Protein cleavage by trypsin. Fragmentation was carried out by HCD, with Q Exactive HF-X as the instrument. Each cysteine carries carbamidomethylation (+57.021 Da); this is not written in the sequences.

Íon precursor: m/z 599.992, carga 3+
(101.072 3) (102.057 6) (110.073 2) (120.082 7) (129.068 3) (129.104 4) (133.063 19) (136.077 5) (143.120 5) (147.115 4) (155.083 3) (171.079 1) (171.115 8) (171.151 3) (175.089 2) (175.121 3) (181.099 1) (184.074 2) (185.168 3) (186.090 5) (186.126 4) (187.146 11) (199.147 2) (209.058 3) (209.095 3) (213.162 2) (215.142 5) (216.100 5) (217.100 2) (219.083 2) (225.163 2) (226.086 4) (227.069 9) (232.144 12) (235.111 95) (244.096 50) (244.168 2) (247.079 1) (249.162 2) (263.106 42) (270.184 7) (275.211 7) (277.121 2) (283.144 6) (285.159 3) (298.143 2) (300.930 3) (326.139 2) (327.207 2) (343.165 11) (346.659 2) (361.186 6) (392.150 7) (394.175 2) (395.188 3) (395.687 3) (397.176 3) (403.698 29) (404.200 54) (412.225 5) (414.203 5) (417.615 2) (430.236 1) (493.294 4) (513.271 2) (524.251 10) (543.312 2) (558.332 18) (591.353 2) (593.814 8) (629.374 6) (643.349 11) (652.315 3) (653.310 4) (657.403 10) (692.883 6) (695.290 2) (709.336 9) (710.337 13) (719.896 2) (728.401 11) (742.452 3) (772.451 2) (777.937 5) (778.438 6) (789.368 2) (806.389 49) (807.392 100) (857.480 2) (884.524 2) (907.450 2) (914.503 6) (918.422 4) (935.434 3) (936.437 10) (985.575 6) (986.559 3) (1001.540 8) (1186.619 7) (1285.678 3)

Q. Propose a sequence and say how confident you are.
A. DQVAVVGQSGDLAPADKK - 0.99

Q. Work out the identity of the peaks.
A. y1 +K = 147.115, y2 +K = 275.211, y5 +PAD = 558.332, y6 +A = 629.374, y7 +L = 742.452, y8 +D = 857.480, y9 +G = 914.503, y10 +S = 1001.540, y12 +GQ = 1186.619, y12 2+ = 593.814, y13 +V = 1285.678, y13 2+ = 643.349, y14 2+ +V = 692.883, y15 2+ +A = 728.401, y16 2+ +V = 777.937, b2 +DQ = 244.096, b3 +V = 343.165, b4 +A = 414.203, b5 +V = 513.271, y1-H2O = 129.104, y15-NH3 2+ = 719.896, b2-H2O = 226.086, b2-NH3 = 227.069, b3-NH3 = 326.139, b4-NH3 = 397.176, a2 = 216.100, VAV internal = 270.184, VGQ internal = 285.159, AVVG internal = 327.207, PADK internal = 412.225, immonium Q = 101.072, y16 2+ iso1 = 778.438
Looks chimeric with: DFEPGQYEGR/2 at m/z 599.27, with y1 = 175.121, y2 = 232.144, b2 = 263.106, y3 = 361.186, b3 = 392.150, y4 = 524.251, y5 = 652.315, y6 = 709.336, y7 = 806.389, y8 = 935.434